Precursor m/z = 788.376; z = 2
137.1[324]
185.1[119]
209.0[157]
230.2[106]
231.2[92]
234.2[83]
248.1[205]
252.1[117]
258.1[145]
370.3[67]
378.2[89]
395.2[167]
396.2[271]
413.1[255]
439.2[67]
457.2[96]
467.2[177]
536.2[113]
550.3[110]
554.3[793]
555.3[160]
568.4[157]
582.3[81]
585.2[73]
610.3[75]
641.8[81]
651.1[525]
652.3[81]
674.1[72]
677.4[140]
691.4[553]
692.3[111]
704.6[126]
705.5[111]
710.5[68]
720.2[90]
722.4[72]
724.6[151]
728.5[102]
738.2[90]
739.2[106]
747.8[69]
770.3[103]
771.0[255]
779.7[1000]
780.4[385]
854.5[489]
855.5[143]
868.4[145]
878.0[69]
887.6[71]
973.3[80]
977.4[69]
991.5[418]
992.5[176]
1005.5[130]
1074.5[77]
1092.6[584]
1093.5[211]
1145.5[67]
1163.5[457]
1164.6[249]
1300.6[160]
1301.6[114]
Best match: QFHATHYHPSNAR[Label:13C(6)15N(4)], probability 99%
Chemical formula: C63[13C]6H96N20[15N]4O19; Calculated mass: 1574.7366 Da; Backbone bonds with an ion: 11 of 12; From protein: Presequence protease, mitochondrial (PITRM1, Q5JRX3); Neutral mass: 1574.737 Da
Identified fragments: {"185.1": "y1", "248.1": "a2", "258.1": "b2-H2O", "370.3": "y3", "395.2": "b3-H2O", "396.2": "b3-NH3", "413.1": "b3", "439.2": "y4-H2O", "457.2": "y4", "467.2": "b4-NH3", "536.2": "y5-H2O", "554.3": "y5", "555.3": "y5 isotope", "582.3": "y10^2", "585.2": "b5", "651.1": "y11^2", "691.4": "y6", "692.3": "y6 isotope", "722.4": "b6", "724.6": "y12^2", "779.7": "parent-H2O^2", "854.5": "y7", "855.5": "y7 isotope", "868.4": "b7-NH3", "991.5": "y8", "992.5": "y8 isotope", "1005.5": "b8-NH3", "1074.5": "y9-H2O", "1092.6": "y9", "1093.5": "y9 isotope", "1145.5": "y10-H2O", "1163.5": "y10", "1164.6": "y10 isotope", "1300.6": "y11", "1301.6": "y11 isotope"}

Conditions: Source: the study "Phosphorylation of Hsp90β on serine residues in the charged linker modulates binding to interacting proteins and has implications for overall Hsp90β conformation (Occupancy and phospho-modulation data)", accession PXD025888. Organism of origin: Homo sapiens. The mass spectrometer was Orbitrap Fusion. Low-resolution MS/MS; allow 0.5 m/z on fragment masses.